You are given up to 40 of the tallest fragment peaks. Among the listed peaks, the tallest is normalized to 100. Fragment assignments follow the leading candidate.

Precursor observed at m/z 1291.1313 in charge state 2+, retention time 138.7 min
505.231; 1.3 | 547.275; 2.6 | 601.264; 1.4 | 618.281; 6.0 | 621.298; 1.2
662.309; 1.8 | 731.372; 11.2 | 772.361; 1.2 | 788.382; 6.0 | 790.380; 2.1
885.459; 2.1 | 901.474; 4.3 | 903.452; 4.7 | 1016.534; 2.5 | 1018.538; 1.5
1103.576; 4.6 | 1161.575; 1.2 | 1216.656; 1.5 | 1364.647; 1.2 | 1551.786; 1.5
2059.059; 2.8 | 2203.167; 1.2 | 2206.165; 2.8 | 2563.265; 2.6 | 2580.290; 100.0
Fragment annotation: 2580.290 [precursor], 731.372 [b6], 788.382 [b7], 618.281 [b5], 903.452 [y8], 1103.576 [y10], 901.474 [b8], 2059.059 [y19-NH3], 547.275 [y5], 1016.534 [y9], 885.459 [y8-H2O], 790.380 [y7], 662.309 [y6], 1216.656 [y11], 1551.786 [y14], 601.264 [b5-NH3], 772.361 [y7-H2O], 1364.647 [b12]
Potential peptides: {"NDFQLIGIQDGYLSLLQDSGEVR picked at isotope +1": "85%", "NDFQLIGIQ(deam)DGYLSLLQDSGEVR": "5%"}
Deamidation and a 13C precursor both add about 1 Da.
Formula: C113H178N30O39; Monoisotopic mass: 2579.2867 Da; Share of listed intensity explained: 93%; Cleavages seen: 12 of 22; Protein: Eukaryotic translation initiation factor 5A-1 (EIF5A, P63241); Location: 87-109; Species: Homo sapiens; Measured neutral mass: 2580.248 Da (M+1 peak)

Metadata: Taxon: Homo sapiens. Peptides were produced with trypsin as the protease. Recorded on timsTOF Pro 2.